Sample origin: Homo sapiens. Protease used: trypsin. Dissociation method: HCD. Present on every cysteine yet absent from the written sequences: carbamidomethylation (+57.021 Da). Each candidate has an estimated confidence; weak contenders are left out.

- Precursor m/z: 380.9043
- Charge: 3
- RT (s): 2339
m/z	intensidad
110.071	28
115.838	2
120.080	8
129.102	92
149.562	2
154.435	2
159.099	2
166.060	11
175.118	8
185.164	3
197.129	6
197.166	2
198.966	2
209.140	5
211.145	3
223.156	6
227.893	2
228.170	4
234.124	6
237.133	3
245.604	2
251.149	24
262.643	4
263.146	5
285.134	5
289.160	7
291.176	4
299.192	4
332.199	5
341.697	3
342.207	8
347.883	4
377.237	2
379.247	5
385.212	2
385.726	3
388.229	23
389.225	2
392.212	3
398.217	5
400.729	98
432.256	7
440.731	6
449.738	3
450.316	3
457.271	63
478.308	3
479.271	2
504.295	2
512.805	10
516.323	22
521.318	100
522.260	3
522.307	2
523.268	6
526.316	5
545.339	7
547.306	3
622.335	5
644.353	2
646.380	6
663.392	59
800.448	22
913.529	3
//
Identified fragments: 521.318 y8^2, 400.729 y6^2, 457.271 y7^2, 663.392 y5, 110.071 H immonium, 251.149 internal-IH, 388.229 y3, 800.448 y6, 516.323 y4, 512.805 y8-NH3^2, 175.118 y1, 120.080 F immonium, 289.160 y2, 223.156 internal-IH-CO, 332.199 y5^2, 398.217 internal-IHF, 285.134 internal-HF, 379.247 internal-KIH, 347.883 y8^3, 228.170 b2, 211.145 b2-NH3, 392.212 y6-NH3^2, 913.529 y7, 478.308 b4, 450.316 a4, 377.237 b6^2
Suggested sequence: VKIHFKVNR
Chance of being right: 99%
Mods: none; Chemical formula: C53H89N17O11; Monoisotopic mass: 1139.6927 Da; Matched intensity: 69%; Protein match: Rho GDP-dissociation inhibitor 2 (ARHGDIB, P52566); Species: Homo sapiens; Measured neutral mass: 1139.691 Da; Order not fixed by the main ion series: none